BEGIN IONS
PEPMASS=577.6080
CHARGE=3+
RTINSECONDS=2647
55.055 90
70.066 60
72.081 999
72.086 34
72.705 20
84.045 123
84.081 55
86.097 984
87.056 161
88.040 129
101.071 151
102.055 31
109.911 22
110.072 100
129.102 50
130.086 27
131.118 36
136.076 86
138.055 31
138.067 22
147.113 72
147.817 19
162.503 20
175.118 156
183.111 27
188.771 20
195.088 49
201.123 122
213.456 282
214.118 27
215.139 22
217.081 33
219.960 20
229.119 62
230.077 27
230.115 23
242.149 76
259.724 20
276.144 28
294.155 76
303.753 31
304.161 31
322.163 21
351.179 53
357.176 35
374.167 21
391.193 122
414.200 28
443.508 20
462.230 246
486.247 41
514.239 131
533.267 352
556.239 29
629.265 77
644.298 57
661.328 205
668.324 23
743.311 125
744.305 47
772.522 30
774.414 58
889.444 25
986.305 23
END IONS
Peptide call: HGVGYDNVDLQAASER, near certain
Modified residues: none; Matched intensity: 81%; Measured neutral mass: 1729.802 Da; Residues the ladder does not order: H1-G2
Ions assigned: {"72.081": "imm. V", "86.097": "imm. L/I", "533.267": "y5", "462.230": "y4", "661.328": "y6", "87.056": "imm. N", "175.118": "y1", "101.071": "imm. Q", "514.239": "b5", "88.040": "imm. D", "743.311": "b7", "84.045": "imm. E-H2O", "201.123": "int(DL-CO)", "391.193": "y3", "110.072": "imm. H", "136.076": "imm. Y", "629.265": "b6", "294.155": "b3", "242.149": "int(LQ)", "229.119": "int(DL)", "774.414": "y7", "644.298": "y6-NH3", "351.179": "b4", "195.088": "b2", "486.247": "y9-NH3^2+", "357.176": "int(DLQ)", "217.081": "int(SE)", "304.161": "y2", "102.055": "imm. E", "276.144": "b3-H2O", "214.118": "int(NV)", "230.077": "int(DN)", "889.444": "y8", "230.115": "int(AAS)", "374.167": "y3-NH3", "322.163": "y6-H2O^2+"}

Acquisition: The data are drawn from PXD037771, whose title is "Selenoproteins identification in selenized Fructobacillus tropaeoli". Sample source (organism): Fructobacillus tropaeoli. The sample: strain: CRL 2034; material: cell-free extract; medium: MRSf; time: 24 h growth; extract: size-exclusion chromatography selenium peak fraction, trypsin digest. The protein sample was treated with trypsin for digestion. For these measurements the instrument was Q Exactive HF and fragmentation was done by HCD.